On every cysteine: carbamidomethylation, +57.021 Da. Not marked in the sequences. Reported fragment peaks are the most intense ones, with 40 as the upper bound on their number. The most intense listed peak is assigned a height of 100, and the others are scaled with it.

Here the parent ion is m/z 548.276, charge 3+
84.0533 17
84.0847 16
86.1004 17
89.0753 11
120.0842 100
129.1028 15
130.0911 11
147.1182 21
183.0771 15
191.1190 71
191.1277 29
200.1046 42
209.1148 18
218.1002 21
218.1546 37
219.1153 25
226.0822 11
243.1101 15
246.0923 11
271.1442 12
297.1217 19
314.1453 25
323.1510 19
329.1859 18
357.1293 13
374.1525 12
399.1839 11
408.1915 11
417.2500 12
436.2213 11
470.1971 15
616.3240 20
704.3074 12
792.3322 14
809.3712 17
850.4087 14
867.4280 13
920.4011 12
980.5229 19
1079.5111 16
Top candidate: AFAQNMLNHAQAQAK (90%)
Share of listed intensity explained: 27%
Bonds covered: 4 of 14
Observed mass: 1641.806 Da
Residues the ladder does not order: A1-F2, A3-M6, N8-Q11, A12-K15
Annotated peaks: {"y(1)-H2O": 129.1028, "a(2)": 191.1190, "b(2)": 219.1153, "AQN internal": 314.1453, "y(3)-NH3": 329.1859, "QNM internal": 374.1525, "y(4)": 417.2500, "y(8)-NH3": 850.4087, "y(8)": 867.4280, "y(9)": 980.5229}

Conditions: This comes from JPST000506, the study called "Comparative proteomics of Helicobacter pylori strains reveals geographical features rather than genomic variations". Sample conditions: organism: Helicobacter pylori. Proteins were subjected to digestion with trypsin.